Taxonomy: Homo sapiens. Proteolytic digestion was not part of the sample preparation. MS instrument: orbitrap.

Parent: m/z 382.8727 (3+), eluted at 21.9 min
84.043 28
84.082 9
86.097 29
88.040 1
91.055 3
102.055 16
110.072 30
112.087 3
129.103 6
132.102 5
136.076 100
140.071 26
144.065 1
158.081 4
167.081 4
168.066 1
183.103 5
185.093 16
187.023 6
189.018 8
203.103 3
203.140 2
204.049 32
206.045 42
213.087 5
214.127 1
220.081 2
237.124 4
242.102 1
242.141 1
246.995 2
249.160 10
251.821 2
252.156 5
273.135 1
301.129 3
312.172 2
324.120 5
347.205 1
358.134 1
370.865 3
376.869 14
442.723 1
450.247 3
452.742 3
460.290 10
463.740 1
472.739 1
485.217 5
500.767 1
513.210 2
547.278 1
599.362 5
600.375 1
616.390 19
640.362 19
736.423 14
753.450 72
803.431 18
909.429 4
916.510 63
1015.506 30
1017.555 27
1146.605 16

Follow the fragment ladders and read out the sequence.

The precursor sits at m/z 382.8727 with charge 3+, so the neutral mass is 1145.596 Da.

y series | from C-terminus | start H2O + H+ (19.018):
y1 132.102: +113.084 = L/I
y2 203.140: +71.038 = A
y4 460.290: +257.150 = tentatively E + K, or R + T, order unknown
y5 616.390: +156.100 = R
y6 753.450: +137.060 = H
y7 916.510: +163.060 = Y
y8 1017.555: +101.045 = T
Gap between the last y ion and the whole peptide (MH+): 129.05 = E

Reading, N- to C-terminus: ETYHR[257.150 Da]AL (unresolved stretches are given as masses). Mass does not tell L from I, so L stands for either.

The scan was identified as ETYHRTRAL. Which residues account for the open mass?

TR accounts for the 257.150 gap (calc. 257.149).
Peptide mass: 1145.594 Da (calculated).

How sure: confident, 99%
Peaks accounted for:
- imm E-H2O, 84.043
- imm L/I, 86.097
- a(1), 102.055
- imm H, 110.072
- imm R-NH3, 112.087
- y(1), 132.102
- imm Y, 136.076
- a(2), 203.103
- y(2), 203.140
- b(2)-H2O, 213.087
- y(6)³⁺, 251.821
- int. YH-CO, 273.135
- int. YH, 301.129
- p-H2O³⁺, 376.869
- y(7)-NH3²⁺, 450.247
- y(4), 460.290
- b(7)-H2O²⁺, 463.740
- b(7)²⁺, 472.739
- y(8)-NH3²⁺, 500.767
- b(4)-H2O, 513.210
- y(5)-NH3, 599.362
- y(5), 616.390
- y(6)-NH3, 736.423
- y(6), 753.450
- y(7), 916.510
- b(8), 1015.506
- y(8), 1017.555
- p, 1146.605